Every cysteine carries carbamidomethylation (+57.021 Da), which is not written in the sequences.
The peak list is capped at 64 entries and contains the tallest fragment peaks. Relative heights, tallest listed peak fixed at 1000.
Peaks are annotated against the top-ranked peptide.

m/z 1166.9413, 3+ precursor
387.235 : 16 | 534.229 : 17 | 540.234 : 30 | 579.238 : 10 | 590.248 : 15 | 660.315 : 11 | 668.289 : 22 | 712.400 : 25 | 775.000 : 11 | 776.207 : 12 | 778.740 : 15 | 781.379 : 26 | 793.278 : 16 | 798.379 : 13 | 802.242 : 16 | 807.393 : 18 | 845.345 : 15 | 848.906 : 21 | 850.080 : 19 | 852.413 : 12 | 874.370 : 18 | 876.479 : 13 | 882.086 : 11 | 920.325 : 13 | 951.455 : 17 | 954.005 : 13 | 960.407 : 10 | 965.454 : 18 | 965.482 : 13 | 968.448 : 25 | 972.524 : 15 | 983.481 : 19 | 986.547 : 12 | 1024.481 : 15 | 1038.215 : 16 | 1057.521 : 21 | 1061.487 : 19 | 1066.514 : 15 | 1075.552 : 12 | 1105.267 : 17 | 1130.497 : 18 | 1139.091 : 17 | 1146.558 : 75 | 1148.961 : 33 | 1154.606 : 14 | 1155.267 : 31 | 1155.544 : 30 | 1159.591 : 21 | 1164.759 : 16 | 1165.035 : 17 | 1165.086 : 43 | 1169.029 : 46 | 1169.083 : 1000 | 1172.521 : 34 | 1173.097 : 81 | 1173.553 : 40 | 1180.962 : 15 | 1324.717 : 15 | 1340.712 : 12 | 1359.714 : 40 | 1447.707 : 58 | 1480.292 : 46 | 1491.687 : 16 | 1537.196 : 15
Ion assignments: 540.234: y5+, 668.289: y6+, 712.400: b6+, 781.379: y7+, 852.413: y8+, 965.482: y9+, 1075.552: y10-H2O+, 1359.714: b25++, 1447.707: y13+, 1480.292: b27++
Candidate sequences:
  QLQQTLPPSALASTWSTLKPEQQLALQSM[Oxidation]LSS (prob. 0.60)
  other (prob. 0.40)
Neutral mass: 3497.802 Da

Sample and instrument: Material from Arabidopsis thaliana was analysed. Digestion: trypsin. Acquisition was done on maXis.